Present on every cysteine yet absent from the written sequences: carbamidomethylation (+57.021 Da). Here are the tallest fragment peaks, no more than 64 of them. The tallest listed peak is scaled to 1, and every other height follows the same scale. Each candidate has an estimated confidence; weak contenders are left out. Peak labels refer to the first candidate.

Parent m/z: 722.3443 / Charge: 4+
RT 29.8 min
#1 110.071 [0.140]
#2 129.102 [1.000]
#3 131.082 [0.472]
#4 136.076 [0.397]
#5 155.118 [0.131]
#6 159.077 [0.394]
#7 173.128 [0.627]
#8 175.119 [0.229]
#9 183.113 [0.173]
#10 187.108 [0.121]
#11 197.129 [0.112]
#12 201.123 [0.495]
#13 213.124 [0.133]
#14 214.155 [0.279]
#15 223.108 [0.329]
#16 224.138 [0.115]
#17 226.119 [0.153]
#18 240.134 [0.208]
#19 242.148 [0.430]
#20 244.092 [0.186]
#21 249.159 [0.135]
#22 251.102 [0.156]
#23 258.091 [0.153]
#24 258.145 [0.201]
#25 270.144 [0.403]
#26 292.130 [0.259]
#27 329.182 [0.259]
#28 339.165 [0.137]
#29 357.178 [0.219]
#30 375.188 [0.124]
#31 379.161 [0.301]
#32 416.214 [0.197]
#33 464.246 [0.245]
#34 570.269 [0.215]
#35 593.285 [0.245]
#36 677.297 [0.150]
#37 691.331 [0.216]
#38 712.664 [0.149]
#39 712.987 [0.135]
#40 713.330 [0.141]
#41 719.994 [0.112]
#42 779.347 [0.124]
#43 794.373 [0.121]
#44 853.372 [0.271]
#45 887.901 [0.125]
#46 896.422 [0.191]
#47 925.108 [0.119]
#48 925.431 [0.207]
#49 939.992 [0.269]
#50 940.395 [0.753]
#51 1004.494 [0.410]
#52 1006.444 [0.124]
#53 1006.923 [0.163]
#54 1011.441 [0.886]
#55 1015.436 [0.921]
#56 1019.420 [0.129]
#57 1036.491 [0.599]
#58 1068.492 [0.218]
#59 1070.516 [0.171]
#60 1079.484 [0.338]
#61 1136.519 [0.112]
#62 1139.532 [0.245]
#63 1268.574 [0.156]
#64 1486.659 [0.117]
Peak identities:
y1	175.12
y4	464.25
y5	593.29
y7	853.37
y8	940.40
y9	1011.44
y10	1139.53
y10(2+)	570.27
y11	1268.57
y13	1486.66
y14(2+)	779.35
y18(2+)	1015.44
y18(3+)	677.30
y19(2+)	1079.48
y19(3+)	719.99
y25(3+)	925.11
b2	201.12
b4	375.19
y18-H2O(2+)	1006.44
y18-NH3(2+)	1006.92
b2-H2O	183.11
b3-H2O	270.14
b4-H2O	357.18
a2	173.13
internal-AS-CO	131.08
internal-AS	159.08
internal-LQ-CO	214.16
internal-EK-H2O	240.13
internal-LQ	242.15
internal-PC	258.09
internal-EK	258.15
internal-SLQ	329.18
internal-SSLQ	416.21
ID: LSSSLQIKPCSQASMEKASMEETSTR
Confidence: 99%
Mods: only the fixed ones
Monoisotopic mass: 2885.3569 Da
Precursor error: -3.0 ppm
Intensity explained: 59%
Observed mass: 2885.348 Da
Order not fixed by the main ion series: L5-I7, P9-Q12, S14-M15, M20-E21, T23-T25

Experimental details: Conditions of this sample: run type: standard. The data were collected using HCD fragmentation. Material: synthetic peptides.